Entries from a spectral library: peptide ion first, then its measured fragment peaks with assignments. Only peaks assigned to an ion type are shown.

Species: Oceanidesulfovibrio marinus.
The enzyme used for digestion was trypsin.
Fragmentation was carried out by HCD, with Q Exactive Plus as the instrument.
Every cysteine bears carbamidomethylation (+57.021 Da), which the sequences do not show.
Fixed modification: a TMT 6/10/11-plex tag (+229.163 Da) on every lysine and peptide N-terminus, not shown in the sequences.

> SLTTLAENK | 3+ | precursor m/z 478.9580
102.06 | 157 imm. E
157.13 | 50 int. LA-CO
173.09 | 179 int. AE-CO
185.13 | 58 int. LA
201.09 | 220 int. AE
230.17 | 654 tag ion
317.20 | 69 b1
376.28 | 683 y1
430.29 | 144 b2
473.29 | 170 y2-NH3
490.32 | 867 y2
513.32 | 145 b3-H2O
531.33 | 228 b3
601.35 | 148 y3-H2O
602.33 | 85 y3-NH3
604.39 | 97 a4
614.37 | 627 b4-H2O
619.36 | 513 y3
632.38 | 1000 b4
672.39 | 56 y4-H2O
673.37 | 57 y4-NH3
690.40 | 335 y4
717.47 | 71 a5
727.45 | 94 b5-H2O
745.47 | 345 b5
816.50 | 152 b6
Match probability: 99%